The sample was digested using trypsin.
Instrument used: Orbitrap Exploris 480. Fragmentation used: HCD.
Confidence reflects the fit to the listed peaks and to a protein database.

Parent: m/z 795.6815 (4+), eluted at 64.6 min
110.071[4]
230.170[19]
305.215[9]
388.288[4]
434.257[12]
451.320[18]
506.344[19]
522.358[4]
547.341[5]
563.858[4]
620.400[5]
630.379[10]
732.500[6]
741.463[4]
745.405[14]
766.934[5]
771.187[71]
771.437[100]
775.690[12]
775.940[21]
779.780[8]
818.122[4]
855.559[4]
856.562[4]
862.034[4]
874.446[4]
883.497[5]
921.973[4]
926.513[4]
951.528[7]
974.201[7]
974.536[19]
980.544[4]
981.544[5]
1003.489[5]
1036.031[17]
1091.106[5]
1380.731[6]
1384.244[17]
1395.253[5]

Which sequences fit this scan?
[+304.2071]-ELT[+79.9663]DEEAERLQLEIDQK[+304.2071]K[+304.2071] 0.99

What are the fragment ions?
771.437 = precursor-H3PO4^4+ isotope, 771.187 = precursor-H3PO4^4+, 506.344 = y3^2+, 451.320 = y1, 1036.031 = b15-H3PO4^2+, 745.405 = b4-H3PO4, 434.257 = b1, 630.379 = b3-H3PO4, 305.215 = cleaved tag, 779.780 = y14^3+, 1003.489 = b6-H3PO4, 547.341 = b2, 620.400 = y5^2+, 874.446 = b5-H3PO4, 563.858 = y4^2+, 921.973 = b13-H3PO4^2+, 741.463 = y7^2+, 862.034 = y9^2+, 818.122 = y15^3+

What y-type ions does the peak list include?
y1, y3, y4, y5, y7, y9, y14 and y15.

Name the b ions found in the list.
b1 and b2.

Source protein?
Nuclear migration protein nudC (NUDC, Q9Y266), residues 106 to 123.